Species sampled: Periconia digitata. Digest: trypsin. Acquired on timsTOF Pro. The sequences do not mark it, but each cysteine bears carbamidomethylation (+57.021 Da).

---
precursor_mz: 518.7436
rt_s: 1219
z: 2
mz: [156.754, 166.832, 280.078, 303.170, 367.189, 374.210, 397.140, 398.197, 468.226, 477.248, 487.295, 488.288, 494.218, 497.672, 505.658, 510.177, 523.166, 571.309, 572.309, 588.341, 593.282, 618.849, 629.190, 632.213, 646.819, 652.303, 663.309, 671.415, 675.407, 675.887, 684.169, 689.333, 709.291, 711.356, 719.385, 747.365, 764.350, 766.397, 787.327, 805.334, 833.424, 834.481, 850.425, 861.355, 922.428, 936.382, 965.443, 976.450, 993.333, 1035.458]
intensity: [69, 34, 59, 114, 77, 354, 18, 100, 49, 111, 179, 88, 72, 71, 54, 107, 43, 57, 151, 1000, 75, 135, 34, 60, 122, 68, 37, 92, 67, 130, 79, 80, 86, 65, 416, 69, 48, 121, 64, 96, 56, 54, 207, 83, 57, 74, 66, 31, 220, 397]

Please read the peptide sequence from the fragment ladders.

Precursor m/z 518.7436 at 2+ works out to 1035.473 Da neutral mass.

From the C-terminus, the y series, with water plus one proton (19.018) as its origin:
y2 303.170: +284.152 = a gap that could be Q + R
y3 374.210: +71.040 = A
y4 487.295: +113.085 = L/I
y5 588.341: +101.046 = T
y6 719.385: +131.044 = M
y7 850.425: +131.040 = M
y8 965.443: +115.018 = D
From: last y ion; to: whole peptide (MH+); difference: 71.04 = A

Partial sequence: ADMMTLA[284.152]. L stands for leucine or isoleucine, which have the same mass.

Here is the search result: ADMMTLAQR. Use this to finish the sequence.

284.152 = QR (calculated 284.160)
Total: 1035.484 Da calculated, 1035.473 Da from the precursor.

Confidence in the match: 99%
Peak assignments: {"303.170": "y2", "374.210": "y3", "487.295": "y4", "588.341": "y5", "719.385": "y6", "850.425": "y7", "965.443": "y8", "571.309": "y5-NH3"}